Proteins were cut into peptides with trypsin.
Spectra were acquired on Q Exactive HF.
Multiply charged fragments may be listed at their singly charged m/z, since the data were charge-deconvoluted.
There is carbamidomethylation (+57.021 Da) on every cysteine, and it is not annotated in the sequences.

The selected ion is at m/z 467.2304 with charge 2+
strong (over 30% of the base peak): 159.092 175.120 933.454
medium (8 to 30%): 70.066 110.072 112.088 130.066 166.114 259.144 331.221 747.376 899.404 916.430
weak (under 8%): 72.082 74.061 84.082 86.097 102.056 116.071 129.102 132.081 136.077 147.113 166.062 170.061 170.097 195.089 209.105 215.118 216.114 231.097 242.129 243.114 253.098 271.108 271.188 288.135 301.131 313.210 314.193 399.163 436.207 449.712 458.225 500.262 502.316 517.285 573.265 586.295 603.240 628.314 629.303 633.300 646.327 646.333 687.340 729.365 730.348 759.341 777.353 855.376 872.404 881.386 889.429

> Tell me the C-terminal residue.
Residue: arginine (R).

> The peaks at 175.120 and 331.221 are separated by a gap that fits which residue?
The gap amounts to 156.101; the matching residue is arginine (R) at residue mass 156.101.

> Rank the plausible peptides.
WTEADRR - almost certain

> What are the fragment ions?
y1 = 175.120; y2 = 331.221; y4 = 517.285; y4^2 = 259.144; y5 = 646.327; y6 = 747.376; b2 = 288.135; b5 = 603.240; b6 = 759.341; y2-H2O = 313.210; y2-NH3 = 314.193; y4-NH3 = 500.262; y5-H2O = 628.314; y5-NH3 = 629.303; y6-H2O = 729.365; y6-NH3 = 730.348; b3-H2O = 399.163; precursor-H2O^2 = 458.225; precursor = 933.454; immonium T = 74.061; immonium E = 102.056; immonium R-NH3 = 112.088; immonium W = 159.092

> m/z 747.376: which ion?
You are looking at y6 at m/z 747.376, which corresponds to the last 6 residues (TEADRR), charge 1+.

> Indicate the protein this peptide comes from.
NlpC/P60 domain-containing protein (SRIMR7_26005, A0ABY3Z630), residues 402 to 408.

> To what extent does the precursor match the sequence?
Compared with the calculated m/z (467.2305), the error amounts to -0.2 ppm.

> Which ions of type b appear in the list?
b2, b5 and b6.